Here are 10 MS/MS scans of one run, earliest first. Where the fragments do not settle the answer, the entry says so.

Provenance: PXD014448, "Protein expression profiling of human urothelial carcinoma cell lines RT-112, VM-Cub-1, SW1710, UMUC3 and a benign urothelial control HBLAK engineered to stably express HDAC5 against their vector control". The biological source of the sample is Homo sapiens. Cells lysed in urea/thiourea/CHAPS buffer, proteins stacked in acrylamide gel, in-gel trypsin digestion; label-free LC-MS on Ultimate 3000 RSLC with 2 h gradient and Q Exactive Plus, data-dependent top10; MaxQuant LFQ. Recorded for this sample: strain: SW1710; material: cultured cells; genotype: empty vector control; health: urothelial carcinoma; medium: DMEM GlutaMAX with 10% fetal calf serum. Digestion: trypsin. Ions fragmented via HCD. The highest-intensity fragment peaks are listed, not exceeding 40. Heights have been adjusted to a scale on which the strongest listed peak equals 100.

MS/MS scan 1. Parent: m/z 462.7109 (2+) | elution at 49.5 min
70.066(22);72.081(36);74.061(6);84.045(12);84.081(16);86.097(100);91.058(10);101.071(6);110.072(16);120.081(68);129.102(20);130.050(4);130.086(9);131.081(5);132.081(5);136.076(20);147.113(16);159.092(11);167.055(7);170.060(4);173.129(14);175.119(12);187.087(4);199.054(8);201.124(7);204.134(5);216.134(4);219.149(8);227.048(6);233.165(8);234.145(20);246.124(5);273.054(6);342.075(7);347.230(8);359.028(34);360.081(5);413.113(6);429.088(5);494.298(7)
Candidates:
- C(pyrocam)ESAFLSK (prob. 75%)
Fragment assignments: 147.113 (y1), 234.145 (y2), 347.230 (y3), 494.298 (y4), 273.054 (b2), 129.102 (y1-H2O), 130.086 (y1-NH3), 216.134 (y2-H2O), 342.075 (b3-H2O), 413.113 (b4-H2O), 173.129 (int. LS-CO), 201.124 (int. LS), 84.045 (imm E-H2O), 84.081 (imm K-NH3), 86.097 (imm L/I), 120.081 (imm F)

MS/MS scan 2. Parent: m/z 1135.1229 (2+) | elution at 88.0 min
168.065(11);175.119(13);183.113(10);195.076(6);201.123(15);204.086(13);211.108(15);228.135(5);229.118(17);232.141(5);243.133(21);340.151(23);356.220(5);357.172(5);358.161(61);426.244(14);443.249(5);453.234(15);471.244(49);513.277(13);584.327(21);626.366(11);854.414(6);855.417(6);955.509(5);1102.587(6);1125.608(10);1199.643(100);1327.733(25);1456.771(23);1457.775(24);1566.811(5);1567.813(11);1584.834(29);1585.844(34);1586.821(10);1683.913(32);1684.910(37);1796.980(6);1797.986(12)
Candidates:
- EVELIVQEKPFTVEISPGPR isolated at M+2 (prob. 99%)
Fragment assignments: 175.119 (y1), 426.244 (y4), 513.277 (y5), 626.366 (y6), 955.509 (y9), 1102.587 (y10), 1199.643 (y11), 1327.733 (y12), 1456.771 (y13), 1584.834 (y14), 1683.913 (y15), 1796.980 (y16), 229.118 (b2), 358.161 (b3), 471.244 (b4), 584.327 (b5), 1566.811 (y14-H2O), 1567.813 (y14-NH3), 211.108 (b2-H2O), 340.151 (b3-H2O), 453.234 (b4-H2O), 201.123 (a2), 443.249 (a4), 1125.608 (prec-NH3^2), 228.135 (int. VQ), 243.133 (int. EL), 356.220 (int. ELI), 1457.775 (y13 13C), 1585.844 (y14 13C), 1684.910 (y15 13C), 1797.986 (y16 13C)

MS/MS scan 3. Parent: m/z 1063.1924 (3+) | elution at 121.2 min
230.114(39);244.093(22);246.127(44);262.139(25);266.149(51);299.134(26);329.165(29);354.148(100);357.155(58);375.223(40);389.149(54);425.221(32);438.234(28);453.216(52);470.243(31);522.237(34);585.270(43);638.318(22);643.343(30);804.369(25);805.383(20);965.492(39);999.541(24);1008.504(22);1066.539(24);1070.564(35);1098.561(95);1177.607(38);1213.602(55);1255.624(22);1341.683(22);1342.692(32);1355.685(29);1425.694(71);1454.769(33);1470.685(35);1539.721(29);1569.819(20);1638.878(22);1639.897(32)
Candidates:
- TQSINVLSGVWVAYENPDFTGEQYILDK isolated at M+1 (prob. 85%)
Fragment assignments: 262.139 (y2), 375.223 (y3), 965.492 (y8), 1066.539 (y9), 1213.602 (y10), 1425.694 (y12), 1539.721 (y13), 230.114 (b2), 643.343 (b6), 999.541 (b10), 299.134 (b3-H2O)

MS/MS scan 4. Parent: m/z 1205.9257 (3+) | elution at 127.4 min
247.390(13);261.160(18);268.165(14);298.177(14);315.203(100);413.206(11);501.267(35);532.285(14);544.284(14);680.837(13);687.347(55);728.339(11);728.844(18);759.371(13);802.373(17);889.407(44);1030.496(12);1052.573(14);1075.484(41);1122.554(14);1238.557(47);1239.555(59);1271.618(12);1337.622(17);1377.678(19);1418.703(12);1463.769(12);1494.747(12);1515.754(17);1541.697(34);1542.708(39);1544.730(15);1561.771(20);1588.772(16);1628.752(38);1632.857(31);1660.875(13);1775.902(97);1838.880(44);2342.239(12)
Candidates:
- FLFNSDLREPASIAVDPLSGFVYWSDWGEPAK isolated at M+2 (prob. 99%)
Fragment assignments: 315.203 (y3), 501.267 (y5), 687.347 (y6), 802.373 (y7), 889.407 (y8), 1075.484 (y9), 1238.557 (y10), 1337.622 (y11), 1541.697 (y13), 1628.752 (y14), 1838.880 (y16), 261.160 (b2), 1122.554 (b9), 1377.678 (b12), 1660.875 (b15), 1775.902 (b16), 298.177 (y3-NH3), 680.837 (b12-NH3^2), 413.206 (int. DPLS), 1239.555 (y10 13C), 1542.708 (y13 13C)

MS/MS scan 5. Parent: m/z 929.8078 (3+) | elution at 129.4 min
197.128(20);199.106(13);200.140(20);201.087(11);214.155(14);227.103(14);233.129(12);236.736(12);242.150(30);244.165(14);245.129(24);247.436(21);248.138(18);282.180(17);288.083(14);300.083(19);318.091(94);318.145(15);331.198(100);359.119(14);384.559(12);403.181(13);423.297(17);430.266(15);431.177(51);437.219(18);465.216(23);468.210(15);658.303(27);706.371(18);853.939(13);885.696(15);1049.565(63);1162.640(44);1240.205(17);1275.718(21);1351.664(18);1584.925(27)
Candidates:
- DSDIQVPYGFLTVSTNPFVFEVPSK isolated at M+1 (prob. 90%)
Fragment assignments: 331.198 (y3), 430.266 (y4), 706.371 (y6), 1049.565 (y9), 318.091 (b3), 431.177 (b4), 658.303 (b6), 300.083 (b3-H2O), 403.181 (a4), 197.128 (int. VP), 214.155 (int. IQ-CO), 242.150 (int. IQ), 245.129 (int. PF), 318.145 (int. PYG), 465.216 (int. PYGF)

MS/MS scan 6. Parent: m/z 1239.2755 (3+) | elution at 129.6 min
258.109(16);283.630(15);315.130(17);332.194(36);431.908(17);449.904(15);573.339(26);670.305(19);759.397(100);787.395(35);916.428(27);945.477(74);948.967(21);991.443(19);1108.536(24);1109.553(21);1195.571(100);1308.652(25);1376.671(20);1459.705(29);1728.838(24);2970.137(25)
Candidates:
- ELEQPLEHPVTGEPATWMTFLISYWGEQIGQK isolated at M+1 (prob. 90%)
Fragment assignments: 332.194 (y3), 573.339 (y5), 759.397 (y7), 945.477 (y8), 1108.536 (y9), 1195.571 (y10), 1308.652 (y11), 1459.705 (b13), 1728.838 (b16), 1376.671 (b24-H2O^2), 258.109 (int. EQ), 315.130 (int. GEQ)

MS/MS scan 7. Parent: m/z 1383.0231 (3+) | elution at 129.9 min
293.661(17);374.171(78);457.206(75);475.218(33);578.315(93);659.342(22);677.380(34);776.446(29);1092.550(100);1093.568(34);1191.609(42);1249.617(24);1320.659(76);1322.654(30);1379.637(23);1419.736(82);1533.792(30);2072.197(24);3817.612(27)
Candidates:
- EVPFETLAQWNLEHATLNEAGNFLVEVSNDVVGSSISK isolated at M+3 (prob. 25%)
- EVPFETLAQWNLEHATLN(deam)EAGNFLVEVSNDVVGSSISK isolated at M+2 (prob. 10%)
- EVPFETLAQWNLEHATLNEAGN(deam)FLVEVSNDVVGSSISK isolated at M+2 (prob. 10%)
- EVPFETLAQWN(deam)LEHATLNEAGNFLVEVSNDVVGSSISK isolated at M+2 (prob. 10%)
A deamidated peptide is hard to tell from a heavier isotope of the unmodified one.
Fragment assignments (first sequence): 578.315 (y6), 677.380 (y7), 776.446 (y8), 1092.550 (y11), 1191.609 (y12), 1320.659 (y13), 1419.736 (y14), 374.171 (int. PFE), 475.218 (int. PFET), 659.342 (int. PFETLA)

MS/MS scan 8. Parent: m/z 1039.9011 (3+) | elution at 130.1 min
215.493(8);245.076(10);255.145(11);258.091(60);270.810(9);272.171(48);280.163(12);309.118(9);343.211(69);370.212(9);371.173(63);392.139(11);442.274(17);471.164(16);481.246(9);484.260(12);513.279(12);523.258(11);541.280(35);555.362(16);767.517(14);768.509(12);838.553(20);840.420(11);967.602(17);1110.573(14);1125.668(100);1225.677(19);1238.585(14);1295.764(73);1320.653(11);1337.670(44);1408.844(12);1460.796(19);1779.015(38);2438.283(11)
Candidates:
- VAAGAQASGPEGIEVPC(cam)LLGISAEALVLVAPR isolated at M+2 (prob. 90%)
Fragment assignments: 272.171 (y2), 343.211 (y3), 442.274 (y4), 555.362 (y5), 767.517 (y7), 838.553 (y8), 967.602 (y9), 1125.668 (y11), 1295.764 (y13), 1408.844 (y14), 1779.015 (y17), 370.212 (b5), 1238.585 (b14), 1337.670 (b15), 255.145 (y2-NH3), 481.246 (b6-NH3), 1320.653 (b15-NH3), 258.091 (int. PC(cam)), 371.173 (int. PC(cam)L), 484.260 (int. PC(cam)LL), 541.280 (int. PC(cam)LLG)

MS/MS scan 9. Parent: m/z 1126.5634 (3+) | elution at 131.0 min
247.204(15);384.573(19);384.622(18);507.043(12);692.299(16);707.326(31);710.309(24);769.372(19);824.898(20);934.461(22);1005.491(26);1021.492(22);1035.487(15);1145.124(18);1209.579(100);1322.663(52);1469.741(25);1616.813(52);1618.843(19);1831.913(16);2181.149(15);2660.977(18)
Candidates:
- N(deam)GAEHSLPTLGLTNNQLFFLGFAQVWC(cam)SVR (prob. 80%)
Fragment assignments: 707.326 (y5), 934.461 (y7), 1005.491 (y8), 1209.579 (y10), 1322.663 (y11), 1469.741 (y12), 1616.813 (y13), 710.309 (b7), 1021.492 (b10), 824.898 (b16^2), 692.299 (b7-H2O)

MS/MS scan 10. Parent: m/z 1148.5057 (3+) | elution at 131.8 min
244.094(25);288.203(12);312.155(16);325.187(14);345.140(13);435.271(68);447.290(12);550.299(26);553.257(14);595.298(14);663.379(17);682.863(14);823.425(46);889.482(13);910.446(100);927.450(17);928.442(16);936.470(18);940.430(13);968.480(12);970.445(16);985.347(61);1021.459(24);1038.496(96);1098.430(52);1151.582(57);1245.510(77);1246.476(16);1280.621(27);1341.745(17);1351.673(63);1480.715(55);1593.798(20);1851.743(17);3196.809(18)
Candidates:
- C(cam)FQ(-nh3)QDDAHIFC(cam)TTDQLEAEIQSC(cam)LDFLR (prob. 35%)
- C(cam)FQQ(-nh3)DDAHIFC(cam)TTDQLEAEIQSC(cam)LDFLR (prob. 35%)
The doubt is over which residue is modified.
Fragment assignments (first sequence): 288.203 (y2), 435.271 (y3), 550.299 (y4), 663.379 (y5), 823.425 (y6), 910.446 (y7), 1038.496 (y8), 1151.582 (y9), 1280.621 (y10), 1351.673 (y11), 1480.715 (y12), 1593.798 (y13), 985.347 (b8), 1098.430 (b9), 1245.510 (b10), 1021.459 (y8-NH3), 244.094 (int. QD), 345.140 (int. TDQ)